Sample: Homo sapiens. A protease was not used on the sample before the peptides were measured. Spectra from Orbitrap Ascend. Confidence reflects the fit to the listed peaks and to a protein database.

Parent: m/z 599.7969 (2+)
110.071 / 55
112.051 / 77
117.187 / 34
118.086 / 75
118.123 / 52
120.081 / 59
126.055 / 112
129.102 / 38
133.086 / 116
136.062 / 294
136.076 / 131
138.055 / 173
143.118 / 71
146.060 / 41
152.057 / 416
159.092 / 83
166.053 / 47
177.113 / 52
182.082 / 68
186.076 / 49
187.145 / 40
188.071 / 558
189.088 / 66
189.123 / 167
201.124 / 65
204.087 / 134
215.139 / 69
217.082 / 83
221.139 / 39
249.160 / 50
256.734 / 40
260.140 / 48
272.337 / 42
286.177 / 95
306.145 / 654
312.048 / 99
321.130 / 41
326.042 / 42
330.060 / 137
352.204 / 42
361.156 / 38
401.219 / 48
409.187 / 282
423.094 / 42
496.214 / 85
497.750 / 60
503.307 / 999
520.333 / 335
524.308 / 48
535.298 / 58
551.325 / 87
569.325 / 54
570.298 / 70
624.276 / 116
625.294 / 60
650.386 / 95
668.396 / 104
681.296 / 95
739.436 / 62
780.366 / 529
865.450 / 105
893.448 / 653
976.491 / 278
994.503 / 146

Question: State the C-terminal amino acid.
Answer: W, tryptophan.

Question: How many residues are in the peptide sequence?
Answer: 11 residues in total.

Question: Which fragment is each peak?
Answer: y2 +TW 306.15 | b2 +SE 217.08 | b5 +AAH 496.21 | b6 +Q 624.28 | b7 +G 681.30 | b8 +V 780.37 | b9 +I 893.45 | b10 +T 994.50 | b10 2+ 497.75 | y3-H2O 401.22 | b10-H2O 976.49 | a2 189.09 | a9 865.45 | imm. H 110.07 | imm. W 159.09

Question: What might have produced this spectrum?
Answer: SEAAHQGVITW
How sure: 99%
Other possibilities: n/a

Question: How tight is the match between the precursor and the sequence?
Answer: Calc. m/z 599.7962, error +1.2 ppm.

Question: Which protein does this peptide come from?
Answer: Receptor-type tyrosine-protein phosphatase C (PTPRC, P08575), residues 402 to 412.

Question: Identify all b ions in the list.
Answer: b2, b5, b6, b7, b8, b9 and b10.